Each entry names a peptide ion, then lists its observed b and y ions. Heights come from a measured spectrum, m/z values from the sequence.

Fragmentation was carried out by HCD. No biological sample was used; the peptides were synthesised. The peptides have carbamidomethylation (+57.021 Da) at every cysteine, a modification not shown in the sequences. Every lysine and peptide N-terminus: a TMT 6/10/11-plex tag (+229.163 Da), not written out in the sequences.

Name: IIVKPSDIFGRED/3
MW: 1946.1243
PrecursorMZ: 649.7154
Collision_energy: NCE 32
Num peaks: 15
343.2543 20 b1
456.3383 11 b2
456.8360 42 b4^2
548.8784 4 b6^2
555.4067 4 b3
606.3918 100 b7^2
623.2784 4 y5
662.9338 23 b8^2
696.8697 8 y10^2
736.3624 35 y6
736.4681 7 b9^2
746.4039 13 y11^2
764.9788 9 b10^2
802.9459 28 y12^2
1035.4741 13 y9

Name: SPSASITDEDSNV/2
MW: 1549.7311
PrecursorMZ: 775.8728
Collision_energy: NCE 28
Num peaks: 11
232.1292 15 y2
317.2022 15 b1
319.1612 9 y3
501.2870 5 b3
572.3242 20 b4
659.3562 35 b5
772.4402 100 b6
873.4879 39 b7
988.5148 33 b8
1117.5575 21 b9
1232.5844 23 b10

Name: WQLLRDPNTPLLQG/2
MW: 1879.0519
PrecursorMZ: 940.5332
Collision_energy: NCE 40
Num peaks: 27
159.0946 2 Imm-W
204.0979 27 y2
317.1819 18 y3
416.2495 71 b1
527.3188 20 y5
544.3081 100 b2
569.8322 10 b7^2
626.8536 41 b8^2
628.3665 3 y6
657.3922 83 b3
668.8828 25 y12^2
677.3774 39 b9^2
725.9039 37 b10^2
770.4763 54 b4
782.4459 44 b11^2
838.9879 9 b12^2
839.4622 7 y8
926.5773 14 b5
1041.6042 43 b6
1110.5902 4 y10
1138.6571 3 b7
1223.6743 7 y11
1252.7000 11 b8
1336.7583 15 y12
1353.7477 5 b9
1464.8169 7 y13
1563.8845 3 b11

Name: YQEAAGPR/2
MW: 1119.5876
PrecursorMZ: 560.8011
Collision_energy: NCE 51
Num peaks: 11
175.1190 72 y1
272.1717 20 y2
329.1932 16 y3
393.2336 63 b1
400.2303 13 y4
471.2674 35 y5
521.2921 74 b2
650.3347 100 b3
721.3718 32 b4
728.3686 8 y7
792.4089 14 b5

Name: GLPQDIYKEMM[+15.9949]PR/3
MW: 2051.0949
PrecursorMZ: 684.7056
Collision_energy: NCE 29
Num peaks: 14
175.1190 23 y1
272.1717 23 y2
287.1917 31 b1
400.2757 85 b2
550.2476 8 y4
656.8514 46 y8^2
687.4133 23 b8^2
740.4140 100 b5
751.9346 54 b9^2
817.4548 38 b10^2
826.9205 31 y11^2
853.4981 15 b6
890.9725 15 b11^2
939.4989 15 b12^2

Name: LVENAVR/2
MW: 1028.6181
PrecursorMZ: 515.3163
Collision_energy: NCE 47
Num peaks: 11
175.1190 100 y1
274.1874 7 y2
343.2543 48 b1
345.2245 6 y3
442.3227 41 b2
459.2674 25 y4
571.3653 51 b3
588.3100 7 y5
685.4082 65 b4
687.3784 15 y6
756.4453 20 b5

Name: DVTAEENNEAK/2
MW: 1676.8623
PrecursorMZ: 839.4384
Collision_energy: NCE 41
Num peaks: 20
345.1971 100 b1
376.2757 34 y1
444.2656 32 b2
447.3128 32 y2
545.3132 38 b3
576.3555 12 y3
616.3503 23 b4
690.3984 11 y4
745.3929 27 b5
804.4413 9 y5
874.4355 16 b6
933.4839 8 y6
988.4785 11 b7
1062.5265 6 y7
1102.5214 8 b8
1133.5636 7 y8
1231.5640 7 b9
1234.6113 6 y9
1302.6011 3 b10
1333.6797 3 y10

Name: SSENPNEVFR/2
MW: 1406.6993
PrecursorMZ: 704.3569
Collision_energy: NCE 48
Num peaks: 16
175.1190 72 y1
317.2022 25 b1
322.1874 15 y2
404.2343 29 b2
421.2558 27 y3
533.2769 59 b3
550.2984 11 y4
647.3198 100 b4
664.3413 2 y5
744.3726 11 b5
761.3940 15 y6
858.4155 17 b6
875.4370 8 y7
987.4581 6 b7
1091.5116 3 y9
1233.5948 3 b9